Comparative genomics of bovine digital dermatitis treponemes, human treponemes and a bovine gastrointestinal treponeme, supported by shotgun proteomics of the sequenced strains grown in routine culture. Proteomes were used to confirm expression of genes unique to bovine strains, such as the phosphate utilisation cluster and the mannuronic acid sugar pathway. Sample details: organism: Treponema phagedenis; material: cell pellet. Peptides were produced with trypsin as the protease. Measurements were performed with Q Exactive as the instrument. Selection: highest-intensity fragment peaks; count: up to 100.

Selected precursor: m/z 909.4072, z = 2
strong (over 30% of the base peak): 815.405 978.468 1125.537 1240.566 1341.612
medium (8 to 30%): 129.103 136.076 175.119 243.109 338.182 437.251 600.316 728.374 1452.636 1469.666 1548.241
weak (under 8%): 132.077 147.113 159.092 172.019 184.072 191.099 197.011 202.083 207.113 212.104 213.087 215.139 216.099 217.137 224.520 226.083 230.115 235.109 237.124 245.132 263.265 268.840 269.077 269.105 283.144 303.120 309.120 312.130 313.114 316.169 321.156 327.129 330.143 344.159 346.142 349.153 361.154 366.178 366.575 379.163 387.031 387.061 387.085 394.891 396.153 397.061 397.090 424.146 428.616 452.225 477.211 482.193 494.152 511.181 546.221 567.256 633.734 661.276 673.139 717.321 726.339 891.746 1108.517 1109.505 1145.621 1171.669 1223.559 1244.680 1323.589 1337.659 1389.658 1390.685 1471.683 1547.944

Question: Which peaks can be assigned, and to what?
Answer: y1 +R (175.119), y2 +Y (338.182), y3 +V (437.251), y4 +Y (600.316), y5 +Q (728.374), y6 +S (815.405), y7 +Y (978.468), y8 +F (1125.537), y9 +D (1240.566), y10 +T (1341.612), y11 +Q (1469.666), b2 +FS (235.109), b3 +N (349.153), b4 +Q (477.211), y8-NH3 (1108.517), y11-NH3 (1452.636), y11-H2O 2+ (726.339), a2 (207.113), a3 (321.156), int(SN-H2O) (184.072), int(SN) (202.083), int(QT-H2O) (212.104), int(SQ) (216.099), int(QT) (230.115), int(NQ) (243.109), int(SNQ-H2O) (312.130), int(SNQ) (330.143), int(NQT) (344.159), int(YSQ-H2O) (361.154), int(YSQ) (379.163), Y immonium (136.076)

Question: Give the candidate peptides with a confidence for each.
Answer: FSNQTDFYSQYVYR 99%